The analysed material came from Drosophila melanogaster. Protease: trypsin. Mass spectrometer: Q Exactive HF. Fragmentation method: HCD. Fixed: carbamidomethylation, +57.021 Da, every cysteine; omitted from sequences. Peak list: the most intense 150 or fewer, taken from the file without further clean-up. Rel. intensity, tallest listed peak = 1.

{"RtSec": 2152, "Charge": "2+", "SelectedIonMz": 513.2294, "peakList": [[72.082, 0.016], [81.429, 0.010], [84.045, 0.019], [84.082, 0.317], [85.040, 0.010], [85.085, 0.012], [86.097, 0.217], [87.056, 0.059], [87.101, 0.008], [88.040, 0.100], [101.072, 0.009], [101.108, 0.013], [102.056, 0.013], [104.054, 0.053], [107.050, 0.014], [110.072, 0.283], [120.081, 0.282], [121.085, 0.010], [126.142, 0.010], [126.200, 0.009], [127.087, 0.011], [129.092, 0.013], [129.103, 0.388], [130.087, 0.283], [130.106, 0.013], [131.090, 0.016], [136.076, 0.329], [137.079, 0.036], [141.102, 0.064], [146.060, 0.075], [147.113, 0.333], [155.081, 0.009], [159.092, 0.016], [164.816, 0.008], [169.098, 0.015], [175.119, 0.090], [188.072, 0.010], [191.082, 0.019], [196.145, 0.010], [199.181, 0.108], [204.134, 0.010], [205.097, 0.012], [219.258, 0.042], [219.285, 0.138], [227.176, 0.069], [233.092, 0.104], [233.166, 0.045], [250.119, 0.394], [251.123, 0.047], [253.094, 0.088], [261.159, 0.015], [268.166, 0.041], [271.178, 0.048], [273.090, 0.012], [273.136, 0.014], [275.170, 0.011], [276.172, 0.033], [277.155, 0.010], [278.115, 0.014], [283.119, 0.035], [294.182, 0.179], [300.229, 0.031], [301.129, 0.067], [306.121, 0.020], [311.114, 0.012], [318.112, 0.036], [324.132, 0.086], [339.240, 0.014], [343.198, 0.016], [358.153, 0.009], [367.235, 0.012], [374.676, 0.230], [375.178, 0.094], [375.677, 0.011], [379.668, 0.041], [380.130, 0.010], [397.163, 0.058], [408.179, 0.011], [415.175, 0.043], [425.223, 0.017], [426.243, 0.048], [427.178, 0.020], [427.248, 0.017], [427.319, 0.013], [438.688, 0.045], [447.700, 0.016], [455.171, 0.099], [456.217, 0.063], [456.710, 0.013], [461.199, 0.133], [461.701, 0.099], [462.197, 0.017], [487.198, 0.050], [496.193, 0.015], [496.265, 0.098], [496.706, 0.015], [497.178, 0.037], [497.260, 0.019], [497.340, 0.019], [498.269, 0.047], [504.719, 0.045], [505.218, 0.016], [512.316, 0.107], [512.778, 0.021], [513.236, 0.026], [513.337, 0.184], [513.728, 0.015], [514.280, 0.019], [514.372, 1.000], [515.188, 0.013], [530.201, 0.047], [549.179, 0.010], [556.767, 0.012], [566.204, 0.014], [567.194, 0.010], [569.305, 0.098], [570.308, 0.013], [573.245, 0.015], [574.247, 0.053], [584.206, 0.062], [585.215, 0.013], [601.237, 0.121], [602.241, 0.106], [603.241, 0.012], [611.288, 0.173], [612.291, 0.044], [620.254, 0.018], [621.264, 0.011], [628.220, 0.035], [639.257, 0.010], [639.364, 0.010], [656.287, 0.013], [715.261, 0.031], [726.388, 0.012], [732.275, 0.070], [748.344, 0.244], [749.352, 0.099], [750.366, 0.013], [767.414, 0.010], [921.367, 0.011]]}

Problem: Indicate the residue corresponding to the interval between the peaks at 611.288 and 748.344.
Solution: The gap comes to 137.056. The residue that fits is histidine (H), residue mass 137.059.

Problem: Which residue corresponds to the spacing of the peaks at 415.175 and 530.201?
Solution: The interval measures 115.026 and matches aspartate (D), residue mass 115.027.

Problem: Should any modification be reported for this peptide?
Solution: No.

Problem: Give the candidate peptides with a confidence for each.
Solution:
1) NYHDAMFK | 99%

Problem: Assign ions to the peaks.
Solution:
- y1, 147.11
- y2, 294.18
- y3, 425.22
- y4, 496.27
- y5, 611.29
- y6, 748.34
- y6 2+, 374.68
- b2, 278.12
- b3, 415.18
- b4, 530.20
- b5, 601.24
- b6, 732.28
- y1-H2O, 129.10
- y1-NH3, 130.09
- y2-H2O, 276.17
- y2-NH3, 277.16
- y7-NH3 2+, 447.70
- b3-H2O, 397.16
- b5-NH3, 584.21
- b6-NH3, 715.26
- a1, 87.06
- a2, 250.12
- a5, 573.25
- p-NH3 2+, 504.72
- int. HD, 253.09
- int. YH-CO, 273.14
- int. YH, 301.13
- int. DAM, 318.11
- int. HDA, 324.13
- int. HDAM, 455.17
- int. YHDA, 487.20
- imm K-NH3, 84.08
- imm D, 88.04
- imm K, 101.11
- imm M, 104.05
- imm H, 110.07
- imm F, 120.08
- imm Y, 136.08
- imm K-NH3 M+1, 85.09
- imm F M+1, 121.09
- y1-H2O M+1, 130.11
- y1-NH3 M+1, 131.09
- imm Y M+1, 137.08
- a2 M+1, 251.12
- y6 2+ M+1, 375.18
- y6 2+ M+2, 375.68
- p-NH3 2+ M+1, 505.22
- y5 M+1, 612.29
- y6 M+1, 749.35

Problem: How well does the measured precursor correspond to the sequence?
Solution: That is an error of +0.6 ppm, since the calculated m/z is 513.2291.

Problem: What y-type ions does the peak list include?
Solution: y1, y2, y3, y4, y5 and y6.

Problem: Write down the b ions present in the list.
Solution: b2, b3, b4, b5 and b6.